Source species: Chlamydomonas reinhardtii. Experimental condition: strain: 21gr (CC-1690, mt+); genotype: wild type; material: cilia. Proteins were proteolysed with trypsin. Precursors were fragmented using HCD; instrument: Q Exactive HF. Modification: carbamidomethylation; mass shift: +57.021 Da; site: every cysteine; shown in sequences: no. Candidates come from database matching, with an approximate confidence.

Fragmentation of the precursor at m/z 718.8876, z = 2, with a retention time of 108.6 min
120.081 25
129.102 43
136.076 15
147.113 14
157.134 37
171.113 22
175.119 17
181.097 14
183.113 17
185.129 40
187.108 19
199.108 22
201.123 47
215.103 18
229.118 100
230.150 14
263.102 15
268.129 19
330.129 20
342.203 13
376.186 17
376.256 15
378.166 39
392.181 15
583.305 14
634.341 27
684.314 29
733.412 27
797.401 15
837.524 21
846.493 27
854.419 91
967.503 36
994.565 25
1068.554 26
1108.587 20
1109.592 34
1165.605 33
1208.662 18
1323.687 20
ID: ALSPTIGLSQMYR (90%)
Chemical formula: C63H105N17O19S
Theoretical neutral mass: 1435.7493 Da
Mass error: +7.9 ppm
Backbone bonds with an ion: 8 of 12
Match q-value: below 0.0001
Protein: Uncharacterized protein (CHLRE_09g389150v5, A0A2K3DDM6)
Protein's organism: Chlamydomonas reinhardtii
Precursor neutral mass: 1435.761 Da
Peak labels: {"y1": 175.119, "y5": 684.314, "y6": 797.401, "y7": 854.419, "y8": 967.503, "y9": 1068.554, "y10": 1165.605, "y10++": 583.305, "b2": 185.129, "a2": 157.134, "imm(Y)": 136.076}